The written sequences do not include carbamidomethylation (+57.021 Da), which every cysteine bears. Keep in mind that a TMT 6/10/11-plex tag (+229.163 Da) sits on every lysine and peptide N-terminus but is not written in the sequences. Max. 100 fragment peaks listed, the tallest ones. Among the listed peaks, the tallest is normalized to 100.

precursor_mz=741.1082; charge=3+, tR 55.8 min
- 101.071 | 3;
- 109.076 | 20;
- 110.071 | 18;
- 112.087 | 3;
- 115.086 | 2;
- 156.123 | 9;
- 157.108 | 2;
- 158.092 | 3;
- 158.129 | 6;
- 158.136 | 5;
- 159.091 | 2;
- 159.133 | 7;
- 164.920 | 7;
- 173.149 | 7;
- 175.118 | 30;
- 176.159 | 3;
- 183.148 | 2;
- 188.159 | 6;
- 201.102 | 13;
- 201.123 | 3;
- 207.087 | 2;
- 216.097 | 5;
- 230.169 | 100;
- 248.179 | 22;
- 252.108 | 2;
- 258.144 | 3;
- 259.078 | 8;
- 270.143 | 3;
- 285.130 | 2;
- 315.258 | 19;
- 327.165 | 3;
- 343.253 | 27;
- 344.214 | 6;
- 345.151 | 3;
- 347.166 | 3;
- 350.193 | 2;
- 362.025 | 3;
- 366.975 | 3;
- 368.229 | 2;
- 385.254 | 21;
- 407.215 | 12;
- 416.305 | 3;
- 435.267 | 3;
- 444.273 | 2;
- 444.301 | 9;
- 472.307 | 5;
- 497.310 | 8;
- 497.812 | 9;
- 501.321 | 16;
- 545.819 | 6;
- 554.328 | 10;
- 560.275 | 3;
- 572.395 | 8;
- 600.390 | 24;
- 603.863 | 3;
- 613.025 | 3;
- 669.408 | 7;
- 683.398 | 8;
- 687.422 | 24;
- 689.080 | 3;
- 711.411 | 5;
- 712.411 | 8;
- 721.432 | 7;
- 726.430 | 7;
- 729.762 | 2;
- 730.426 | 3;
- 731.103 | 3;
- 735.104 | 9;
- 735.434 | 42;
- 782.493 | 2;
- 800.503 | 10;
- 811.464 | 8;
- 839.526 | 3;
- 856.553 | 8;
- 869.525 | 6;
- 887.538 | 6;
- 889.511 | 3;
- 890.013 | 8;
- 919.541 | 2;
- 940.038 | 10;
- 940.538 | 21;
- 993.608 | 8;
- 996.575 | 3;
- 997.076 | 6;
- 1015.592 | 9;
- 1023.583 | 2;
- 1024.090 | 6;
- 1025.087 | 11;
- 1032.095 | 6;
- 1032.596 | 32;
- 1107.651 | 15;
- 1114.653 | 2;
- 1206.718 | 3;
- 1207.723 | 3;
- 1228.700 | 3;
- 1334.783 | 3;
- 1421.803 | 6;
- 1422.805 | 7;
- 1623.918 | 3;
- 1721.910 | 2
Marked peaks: 230.169 = cleaved tag; 735.434 = prec-NH3+++; 175.118 = y1; 343.253 = b1; 600.390 = b4; 687.422 = b5; 385.254 = y3; 940.538 = y15++ isotope; 315.258 = a1; 110.071 = imm H; 501.321 = b3; 1107.651 = y7; 940.038 = y15++; 800.503 = b6; 554.328 = y7++; 735.104 = prec-H2O+++; 1015.592 = b8; 444.301 = b2; 497.812 = y6++ isotope; 572.395 = a4; 497.310 = y6++; 856.553 = y5; 993.608 = y6; 811.464 = y12++; 669.408 = b5-H2O; 1422.805 = y10 isotope; 1024.090 = b15++; 545.819 = y7-NH3++; 1421.803 = y10; 887.538 = b7; 869.525 = b7-H2O; 472.307 = internal NK; 216.097 = internal SQ; 711.411 = y10++; 603.863 = y8++; 416.305 = a2; 258.144 = internal TGV; 201.123 = internal SI; 1207.723 = y8 isotope; 889.511 = y14++; 1334.783 = y9; 1206.718 = y8; 1228.700 = b10; 101.071 = imm Q; 158.092 = y1-NH3; 112.087 = imm R-NH3; 839.526 = y5-NH3; 782.493 = b6-H2O; 252.108 = internal NH; 1114.653 = b9; 157.108 = y1-H2O; 368.229 = y3-NH3
Leading candidate: LTGVSISQVNHNKPLR
Reliability: high
Modified residues: only the fixed ones | Share of listed intensity explained: 66% | Cleavages seen: 13 of 15 | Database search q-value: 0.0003 | Precursor neutral mass: 2220.303 Da | Order not fixed by the main ion series: N12-K13, P14-L15

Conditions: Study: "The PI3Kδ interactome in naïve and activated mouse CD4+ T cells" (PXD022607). The analysed material came from Mus musculus. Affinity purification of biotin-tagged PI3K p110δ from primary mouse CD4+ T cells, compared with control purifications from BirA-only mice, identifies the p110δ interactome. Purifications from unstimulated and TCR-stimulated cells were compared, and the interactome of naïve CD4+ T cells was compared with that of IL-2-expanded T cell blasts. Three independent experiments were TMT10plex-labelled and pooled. Experimental condition: material: CD4+ T cell blasts; extract: streptavidin affinity purification; mixed: p110δ-AviTag vs control pull-down, unstimulated vs TCR-stimulated. Digestion protease: trypsin. How were the spectra acquired? On Q Exactive Plus, using HCD.